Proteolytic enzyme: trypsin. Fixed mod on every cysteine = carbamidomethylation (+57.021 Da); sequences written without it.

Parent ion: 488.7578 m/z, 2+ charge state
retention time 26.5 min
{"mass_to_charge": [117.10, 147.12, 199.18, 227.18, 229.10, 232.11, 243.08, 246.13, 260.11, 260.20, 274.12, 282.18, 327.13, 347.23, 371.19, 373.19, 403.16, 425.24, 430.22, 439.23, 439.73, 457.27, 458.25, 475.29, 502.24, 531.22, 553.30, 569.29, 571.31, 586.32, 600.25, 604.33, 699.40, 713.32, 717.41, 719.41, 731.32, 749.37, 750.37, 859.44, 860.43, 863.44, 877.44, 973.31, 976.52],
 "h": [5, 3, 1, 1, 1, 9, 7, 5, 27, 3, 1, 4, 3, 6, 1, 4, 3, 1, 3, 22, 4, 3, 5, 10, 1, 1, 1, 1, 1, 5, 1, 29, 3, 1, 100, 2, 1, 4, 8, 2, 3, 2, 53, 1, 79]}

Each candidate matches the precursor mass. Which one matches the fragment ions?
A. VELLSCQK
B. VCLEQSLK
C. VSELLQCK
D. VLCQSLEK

It is B, VCLEQSLK. Matched b and y ions: 3 for A, 11 for B, 3 for C and 5 for D.

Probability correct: 99%
Ion assignments:
y1	147.12
a2	232.11
int. CL-CO	246.13
b2	260.11
y2	260.20
int. CL	274.12
y3	347.23
int. LEQ	371.19
b3	373.19
int. CLE	403.16
y7-H2O²⁺	430.22
y7²⁺	439.23
y7²⁺ isotope	439.73
y4-H2O	457.27
y4	475.29
b4	502.24
int. CLEQ	531.22
y5-H2O	586.32
y5	604.33
y6-H2O	699.40
y6	717.41
y7-H2O	859.44
y7	877.44
precursor	976.52